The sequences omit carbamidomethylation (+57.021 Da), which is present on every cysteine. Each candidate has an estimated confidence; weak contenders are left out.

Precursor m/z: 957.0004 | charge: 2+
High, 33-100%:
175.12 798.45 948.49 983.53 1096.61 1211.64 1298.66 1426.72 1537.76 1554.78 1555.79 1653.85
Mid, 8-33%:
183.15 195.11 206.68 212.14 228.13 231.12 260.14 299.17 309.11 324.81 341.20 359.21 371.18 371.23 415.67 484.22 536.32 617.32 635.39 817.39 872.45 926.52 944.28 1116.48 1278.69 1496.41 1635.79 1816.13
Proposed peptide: KMVQQSDLGQYVTFLR
Confidence: very strong, 99%
Mods: none
Theoretical neutral mass: 1911.9877 Da
Precursor mass error: -0.7 ppm
Explained intensity: 73%
Backbone bonds with an ion: 12 of 15
From protein: Alpha-1,3/1,6-mannosyltransferase ALG2 (ALG2, Q9H553)
Location: 286-301
Taxon: Homo sapiens
Observed mass: 1911.986 Da
Annotated peaks:
1298.66,y11
983.53,y8
1426.72,y12
1096.61,y9
1555.79,y13 iso1
1554.78,y13
1211.64,y10
175.12,y1
1537.76,y13-NH3
948.49,prec-NH3²⁺
1653.85,y14
798.45,y6
536.32,y4
635.39,y5
817.39,b7
359.21,b3
228.13,internal-VQ
341.20,b3-H2O
299.17,internal-LGQ
926.52,y7
260.14,b2

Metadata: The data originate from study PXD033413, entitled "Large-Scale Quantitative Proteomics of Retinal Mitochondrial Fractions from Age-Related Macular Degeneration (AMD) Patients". The sample under study is from Homo sapiens. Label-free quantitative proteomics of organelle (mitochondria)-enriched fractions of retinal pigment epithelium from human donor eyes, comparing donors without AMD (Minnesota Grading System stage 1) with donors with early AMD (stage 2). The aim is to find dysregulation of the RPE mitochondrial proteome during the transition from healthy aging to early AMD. Sample conditions: material: retinal pigment epithelium, organelle-enriched fraction; clinical group: no AMD (Minnesota Grading System stage 1). Peptides were generated by digestion with trypsin. Spectra were acquired on Orbitrap Fusion Lumos.